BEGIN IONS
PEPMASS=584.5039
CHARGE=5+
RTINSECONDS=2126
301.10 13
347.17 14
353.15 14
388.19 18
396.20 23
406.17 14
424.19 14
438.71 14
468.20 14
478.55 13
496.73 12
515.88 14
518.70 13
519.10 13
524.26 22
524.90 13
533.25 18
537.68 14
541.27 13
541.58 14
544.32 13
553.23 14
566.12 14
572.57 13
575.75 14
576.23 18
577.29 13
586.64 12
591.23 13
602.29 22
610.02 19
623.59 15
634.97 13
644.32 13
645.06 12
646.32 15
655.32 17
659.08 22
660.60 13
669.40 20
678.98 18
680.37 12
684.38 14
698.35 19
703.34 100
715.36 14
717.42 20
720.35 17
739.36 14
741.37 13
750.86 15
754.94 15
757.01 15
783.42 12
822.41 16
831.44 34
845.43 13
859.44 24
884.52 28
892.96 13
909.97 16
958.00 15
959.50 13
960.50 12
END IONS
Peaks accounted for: 388.19 = y_4 | 602.29 = y_6 | 703.34 = y_7 | 831.44 = y_8 | 959.50 = y_9 | 424.19 = b_5-H2O | 553.23 = b_6-H2O
Assignment: EGVGVEKGLMTTIHAYTATQKTVDGPSK (0.90)
Modifications: none | Elemental formula: C126H208N34O43S | Explained intensity: 20% | Cleavages seen: 5 of 27 | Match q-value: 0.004 | Protein: Glyceraldehyde-3-phosphate dehydrogenase (gapC, Q43311) | Neutral mass: 2917.483 Da | Order taken from the database: E1-T19, V23-D24, G25-K28

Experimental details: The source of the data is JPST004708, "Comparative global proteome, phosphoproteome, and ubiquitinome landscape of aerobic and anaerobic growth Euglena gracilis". Sample origin: Euglena gracilis. Digestion of the proteins employed trypsin. Low-resolution MS/MS; allow 0.5 m/z on fragment masses.